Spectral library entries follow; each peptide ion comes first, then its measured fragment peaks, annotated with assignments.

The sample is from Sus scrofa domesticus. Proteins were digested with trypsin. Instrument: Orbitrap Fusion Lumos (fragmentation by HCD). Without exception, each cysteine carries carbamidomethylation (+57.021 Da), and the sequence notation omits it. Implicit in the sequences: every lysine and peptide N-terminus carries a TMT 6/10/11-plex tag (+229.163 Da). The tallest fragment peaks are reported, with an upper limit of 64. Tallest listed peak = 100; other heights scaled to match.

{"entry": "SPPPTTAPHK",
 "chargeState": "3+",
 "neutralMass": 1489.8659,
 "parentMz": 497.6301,
 "mz_array": [110.071, 110.074, 175.119, 175.156, 176.159, 181.594, 186.153, 188.159, 193.633, 207.124, 230.170, 230.176, 235.119, 248.165, 248.180, 256.157, 257.171, 273.212, 287.191, 289.207, 301.207, 305.697, 315.259, 317.202, 332.204, 343.254, 352.255, 355.208, 359.213, 376.276, 378.248, 384.245, 384.707, 387.721, 406.210, 414.256, 416.234, 465.313, 466.267, 473.327, 476.246, 506.249, 513.335, 530.349, 535.234, 539.315, 556.737, 587.371, 602.327, 610.388, 612.281, 634.800, 635.301, 659.320, 681.423, 691.398, 700.455, 709.408, 771.493, 772.494, 775.498, 810.454, 836.493, 1112.467],
 "intensity_array": [16, 4, 14, 4, 9, 15, 6, 9, 44, 4, 100, 7, 13, 6, 4, 7, 44, 5, 4, 5, 4, 11, 14, 28, 4, 8, 5, 4, 4, 67, 4, 13, 5, 5, 5, 14, 9, 61, 4, 5, 12, 6, 30, 4, 4, 5, 5, 15, 4, 30, 4, 5, 12, 9, 5, 6, 5, 6, 10, 11, 5, 5, 4, 5],
 "assignment": ["imm H", "", "", "", "", "", "", "", "", "", "tag ion", "", "", "", "", "", "y2^2", "", "", "a1", "", "y3^2", "", "b1", "", "", "", "", "", "y1", "", "", "", "", "", "b2", "", "", "", "", "", "", "y2", "", "", "y8^2", "", "", "", "y3", "", "", "", "", "y4", "b5-H2O", "", "b5", "", "", "", "b6", "", ""]}
Match confidence: 99%

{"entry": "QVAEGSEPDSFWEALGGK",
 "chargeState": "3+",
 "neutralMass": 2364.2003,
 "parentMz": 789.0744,
 "mz_array": [110.071, 120.081, 136.076, 159.091, 167.081, 169.097, 170.060, 175.119, 176.159, 181.592, 185.092, 188.159, 199.071, 207.113, 213.087, 230.170, 248.180, 282.108, 299.102, 300.119, 301.207, 314.149, 316.129, 343.254, 358.229, 362.206, 376.276, 390.201, 430.250, 433.297, 457.297, 459.312, 473.328, 489.360, 490.318, 528.334, 603.402, 616.295, 657.376, 659.428, 674.439, 687.333, 714.397, 718.423, 743.413, 772.424, 773.431, 781.869, 783.419, 800.418, 801.426, 803.409, 803.481, 876.490, 902.477, 912.460, 930.471, 1044.579, 1142.549, 1211.569, 1229.581, 1348.653, 1358.635, 1376.650],
 "intensity_array": [17, 54, 12, 44, 9, 6, 7, 18, 6, 11, 9, 7, 6, 9, 21, 94, 32, 24, 6, 15, 6, 7, 9, 7, 20, 8, 48, 22, 8, 35, 24, 8, 7, 10, 100, 22, 34, 22, 28, 11, 27, 32, 21, 13, 9, 7, 10, 10, 12, 18, 35, 16, 14, 8, 23, 14, 90, 9, 17, 17, 13, 9, 7, 11],
 "assignment": ["", "imm F", "", "imm W", "", "", "", "", "", "", "internal-PD-CO", "", "", "", "internal-PD", "tag ion", "", "internal-PDS-H2O", "", "internal-PDS", "", "", "internal-WE", "", "b1", "", "y1", "", "", "y2", "b2", "", "", "", "y3", "b3", "y4", "", "b4", "", "y5", "", "b5", "", "", "", "a6", "", "b6-H2O", "", "b6", "", "y6", "", "a7", "b7-H2O", "b7", "", "b9", "b10-H2O", "b10", "a11", "b11-H2O", "b11"]}
Match confidence: 99%

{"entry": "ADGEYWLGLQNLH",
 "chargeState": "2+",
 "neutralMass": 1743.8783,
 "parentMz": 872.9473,
 "mz_array": [110.071, 120.081, 136.076, 143.118, 156.077, 159.091, 171.113, 175.119, 181.061, 181.593, 187.086, 198.087, 200.139, 225.098, 226.082, 230.170, 242.150, 243.108, 251.150, 269.160, 272.175, 273.212, 279.145, 299.171, 301.207, 338.182, 339.166, 344.250, 345.197, 350.150, 356.193, 357.193, 366.177, 376.276, 383.204, 402.218, 416.234, 473.256, 476.224, 493.251, 494.236, 574.303, 602.298, 673.373, 737.367, 747.351, 765.361, 822.383, 836.434, 907.453, 923.445, 934.432, 935.464, 951.440, 1036.530, 1037.532, 1064.523, 1065.526, 1121.545, 1122.547, 1207.635, 1234.629, 1235.632, 1363.695],
 "intensity_array": [41, 3, 9, 8, 80, 29, 4, 3, 3, 4, 5, 3, 3, 5, 7, 32, 4, 8, 6, 11, 3, 7, 4, 3, 10, 3, 4, 3, 3, 4, 4, 5, 3, 3, 3, 3, 34, 10, 4, 3, 3, 23, 84, 3, 31, 4, 100, 5, 3, 4, 30, 3, 3, 49, 3, 5, 15, 16, 26, 32, 4, 3, 5, 3],
 "assignment": ["imm H", "", "imm Y", "internal-LG-CO", "y1", "imm W", "internal-LG", "", "", "", "", "", "", "", "", "tag ion", "internal-LQ", "internal-QN", "y2-H2O", "y2", "", "a1", "", "internal-GLQ", "b1", "", "", "", "", "internal-YW", "internal-LQN", "internal-WLG", "y3-NH3", "", "y3", "", "b2", "b3", "", "y4-H2O", "y4-NH3", "a4", "b4", "", "a5", "b5-H2O", "b5", "", "", "", "a6", "", "", "b6", "a7", "", "b7", "b7 iso1", "b8", "b8 iso1", "", "b9", "", ""]}
Match confidence: 99%

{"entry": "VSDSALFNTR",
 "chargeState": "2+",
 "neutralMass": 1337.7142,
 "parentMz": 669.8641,
 "mz_array": [110.071, 120.081, 136.075, 158.092, 169.133, 173.149, 175.119, 181.590, 186.153, 188.159, 195.076, 197.128, 213.087, 230.170, 230.176, 241.081, 248.180, 259.140, 273.212, 274.187, 301.207, 301.243, 329.239, 335.697, 343.254, 349.695, 359.213, 373.183, 376.276, 403.230, 406.717, 414.292, 464.271, 473.329, 505.318, 531.298, 532.272, 543.335, 546.345, 552.346, 570.382, 572.397, 618.331, 658.361, 661.314, 661.373, 689.367, 715.383, 736.372, 744.352, 774.456, 801.431, 802.452, 808.431, 829.426, 873.394, 923.462, 1002.437, 1010.491, 1163.573, 1180.595, 1181.593, 1183.608, 1184.604],
 "intensity_array": [12, 14, 10, 11, 7, 5, 35, 7, 5, 10, 5, 5, 4, 100, 7, 5, 5, 6, 9, 9, 22, 13, 9, 6, 4, 8, 7, 6, 35, 5, 15, 17, 15, 28, 5, 14, 7, 9, 5, 8, 4, 7, 13, 15, 4, 9, 36, 12, 6, 7, 7, 9, 19, 27, 21, 9, 6, 7, 11, 5, 8, 11, 6, 9],
 "assignment": ["", "imm F", "", "y1-NH3", "", "", "y1", "", "", "", "", "", "", "tag ion", "", "", "", "y2-NH3", "", "", "", "a1", "b1", "", "", "", "", "y3-NH3", "", "", "", "", "", "", "", "b3", "", "", "", "", "", "", "b4", "", "", "a5", "b5", "", "", "", "a6", "", "b6", "y7", "", "", "y8", "", "y9", "", "", "", "", ""]}
Match confidence: 99%